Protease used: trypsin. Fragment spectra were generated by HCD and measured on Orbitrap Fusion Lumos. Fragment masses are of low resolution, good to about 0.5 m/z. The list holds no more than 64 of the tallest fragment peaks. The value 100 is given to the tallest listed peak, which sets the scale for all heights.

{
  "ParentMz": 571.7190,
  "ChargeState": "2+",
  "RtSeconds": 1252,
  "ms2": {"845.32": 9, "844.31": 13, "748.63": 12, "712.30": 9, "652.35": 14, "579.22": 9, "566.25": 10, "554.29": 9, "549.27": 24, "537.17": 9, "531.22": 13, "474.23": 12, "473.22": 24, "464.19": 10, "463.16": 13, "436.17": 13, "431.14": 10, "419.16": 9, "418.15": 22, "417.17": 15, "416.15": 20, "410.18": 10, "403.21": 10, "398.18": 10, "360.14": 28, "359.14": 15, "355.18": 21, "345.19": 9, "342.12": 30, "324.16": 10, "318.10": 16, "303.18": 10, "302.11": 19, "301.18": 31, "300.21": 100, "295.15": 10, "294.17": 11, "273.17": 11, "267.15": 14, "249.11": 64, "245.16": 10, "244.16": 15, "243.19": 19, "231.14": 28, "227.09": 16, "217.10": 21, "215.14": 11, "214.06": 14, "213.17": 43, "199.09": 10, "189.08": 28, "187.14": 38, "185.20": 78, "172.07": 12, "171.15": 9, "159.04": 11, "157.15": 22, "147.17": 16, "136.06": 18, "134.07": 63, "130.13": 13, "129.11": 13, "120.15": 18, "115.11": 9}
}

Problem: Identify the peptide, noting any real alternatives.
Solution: LADMYGGGEDD
Reliability: very strong, 99%

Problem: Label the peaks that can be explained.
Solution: 134.07 [y1], 136.06 [imm(Y)], 157.15 [a2], 185.20 [b2], 231.14 [y2-H2O], 249.11 [y2], 300.21 [b3], 360.14 [y3-H2O], 403.21 [a4], 431.14 [b4], 531.22 [y6-H2O], 549.27 [y6], 712.30 [y7]